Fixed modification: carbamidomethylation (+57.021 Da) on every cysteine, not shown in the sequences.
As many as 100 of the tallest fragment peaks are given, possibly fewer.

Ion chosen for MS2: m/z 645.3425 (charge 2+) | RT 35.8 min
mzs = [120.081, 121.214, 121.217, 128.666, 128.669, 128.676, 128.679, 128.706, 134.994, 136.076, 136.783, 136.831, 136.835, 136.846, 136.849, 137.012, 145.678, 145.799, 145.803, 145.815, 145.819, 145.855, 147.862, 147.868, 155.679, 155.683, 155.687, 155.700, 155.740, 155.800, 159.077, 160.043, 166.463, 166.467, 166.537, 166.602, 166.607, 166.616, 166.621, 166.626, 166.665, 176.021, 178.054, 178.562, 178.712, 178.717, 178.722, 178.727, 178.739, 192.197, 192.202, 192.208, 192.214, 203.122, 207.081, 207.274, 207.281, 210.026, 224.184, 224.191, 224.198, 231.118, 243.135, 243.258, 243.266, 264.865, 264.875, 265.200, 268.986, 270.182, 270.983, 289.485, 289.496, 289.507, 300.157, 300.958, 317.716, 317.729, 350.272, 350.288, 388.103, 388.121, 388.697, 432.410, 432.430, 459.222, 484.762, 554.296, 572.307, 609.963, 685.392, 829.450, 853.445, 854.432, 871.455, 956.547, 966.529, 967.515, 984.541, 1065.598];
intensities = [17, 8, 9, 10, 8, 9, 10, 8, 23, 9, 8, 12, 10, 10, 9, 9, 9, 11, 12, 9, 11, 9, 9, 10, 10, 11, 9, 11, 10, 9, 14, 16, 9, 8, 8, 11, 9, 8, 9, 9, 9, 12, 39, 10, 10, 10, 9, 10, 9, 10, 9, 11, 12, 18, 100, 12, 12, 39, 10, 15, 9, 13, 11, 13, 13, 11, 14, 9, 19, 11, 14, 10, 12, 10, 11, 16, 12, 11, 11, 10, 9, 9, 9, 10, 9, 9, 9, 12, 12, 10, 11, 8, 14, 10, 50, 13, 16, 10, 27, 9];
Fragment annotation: 207.081: y2; 459.222: b5; 572.307: b6; 685.392: b7; 871.455: b9; 984.541: b10; 554.296: b6-H2O; 853.445: b9-H2O; 854.432: b9-NH3; 966.529: b10-H2O; 967.515: b10-NH3; 1065.598: b11-H2O; 956.547: a10; 270.182: int GLV; 300.157: int LEG
Plausible peptides: {"LGSNSLLEGLVMG": "near certain"}
Molecular formula: C55H96N14O19S
Theoretical neutral mass: 1288.6697 Da
Matched intensity: 25%
Neutral mass: 1288.670 Da

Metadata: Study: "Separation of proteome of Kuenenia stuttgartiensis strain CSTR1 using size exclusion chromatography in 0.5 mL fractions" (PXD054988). Sample organism: Candidatus Kuenenia stuttgartensis. French press lysis, SEC (Superdex 200, 100 mM ammonium bicarbonate), GAPDH internal standard, DTT/IAA, trypsin digestion, C18 desalting, nano-LC-MS/MS on Orbitrap Fusion, 60 min gradient. Experimental condition: run type: fraction series; strain: CSTR1; material: cell extract; extract: size exclusion fraction F3 (0.5 mL); fraction: F3. Protein digestion was performed with trypsin. The instrument was Orbitrap Fusion, and the fragmentation method was HCD.